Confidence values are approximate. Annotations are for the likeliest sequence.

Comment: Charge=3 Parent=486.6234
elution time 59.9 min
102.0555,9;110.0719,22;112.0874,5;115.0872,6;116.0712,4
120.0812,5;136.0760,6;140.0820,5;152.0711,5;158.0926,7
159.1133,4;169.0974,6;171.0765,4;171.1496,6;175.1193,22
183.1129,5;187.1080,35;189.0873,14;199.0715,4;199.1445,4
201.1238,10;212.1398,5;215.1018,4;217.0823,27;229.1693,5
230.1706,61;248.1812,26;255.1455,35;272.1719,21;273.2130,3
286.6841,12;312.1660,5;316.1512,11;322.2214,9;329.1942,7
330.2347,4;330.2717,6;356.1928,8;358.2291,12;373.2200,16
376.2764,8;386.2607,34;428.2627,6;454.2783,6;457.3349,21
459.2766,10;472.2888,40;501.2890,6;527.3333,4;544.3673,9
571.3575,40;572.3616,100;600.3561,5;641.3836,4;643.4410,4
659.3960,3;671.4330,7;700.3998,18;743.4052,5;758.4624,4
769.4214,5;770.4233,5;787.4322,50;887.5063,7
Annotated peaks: {"102.0555": "immonium E", "112.0874": "immonium R-NH3", "158.0926": "y1-NH3", "159.1133": "int. VS-CO", "169.0974": "int. VS-H2O", "171.1496": "int. VV-CO", "175.1193": "y1", "183.1129": "int. VT-H2O", "187.1080": "int. VS", "189.0873": "int. SE-CO", "199.0715": "int. SE-H2O", "199.1445": "int. VV", "201.1238": "int. VT", "215.1018": "int. DV", "217.0823": "int. SE", "229.1693": "b2++", "230.1706": "intact tag", "255.1455": "y2-NH3", "272.1719": "y2", "286.6841": "b3++", "316.1512": "int. VSE", "356.1928": "y3-NH3", "373.2200": "y3", "454.2783": "y4-H2O", "457.3349": "b2", "472.2888": "y4", "544.3673": "a3", "571.3575": "y5", "572.3616": "b3", "659.3960": "int. K(tmt)DVS", "671.4330": "b4", "700.3998": "y6", "758.4624": "b5", "769.4214": "y7-H2O", "787.4322": "y7", "887.5063": "b6"}
Top hit: VK(tmt)DVSEVVTPR
Confidence in the match: near certain
PTMs: a TMT 6/10/11-plex tag on K2
Molecular formula: C61[13C]4H113N16[15N]O20
Monoisotopic mass: 1456.8452 Da
Bond coverage: 9 of 10
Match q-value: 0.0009
Source protein: Complement factor B (CFB, P81187)
Position in protein: 669-679
Protein's organism: Bos taurus
Order taken from the database: V1-K2

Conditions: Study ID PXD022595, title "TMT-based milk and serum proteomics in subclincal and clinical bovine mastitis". Sample: Bos taurus. Sample conditions: material: serum. Digestion: trypsin. MS instrument: Q Exactive.